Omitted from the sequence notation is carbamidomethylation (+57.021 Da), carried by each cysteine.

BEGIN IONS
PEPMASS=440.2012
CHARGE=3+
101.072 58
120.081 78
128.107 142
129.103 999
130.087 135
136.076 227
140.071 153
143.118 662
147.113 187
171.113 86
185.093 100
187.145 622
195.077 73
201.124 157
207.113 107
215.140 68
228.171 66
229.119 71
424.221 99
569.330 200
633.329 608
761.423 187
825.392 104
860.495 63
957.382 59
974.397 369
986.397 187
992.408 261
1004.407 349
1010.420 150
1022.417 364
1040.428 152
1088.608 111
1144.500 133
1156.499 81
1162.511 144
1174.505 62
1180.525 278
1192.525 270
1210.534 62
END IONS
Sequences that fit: unidentified
Neutral mass: 1317.582 Da

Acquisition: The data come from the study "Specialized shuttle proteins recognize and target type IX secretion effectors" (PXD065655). Sampled organism(s): Flavobacterium johnsoniae. Experimental condition: strain: CJ1827 (streptomycin-resistant derivative of ATCC 17061); material: cell lysate; medium: Casitone Yeast Extract (CYE); extract: anti-GFP co-immunoprecipitation after DSSO cross-linking. Digestion was done with trypsin. Acquisition instrument: Q Exactive Plus. Fragment m/z values are singly charged equivalents where a charge could be assigned, and as recorded otherwise.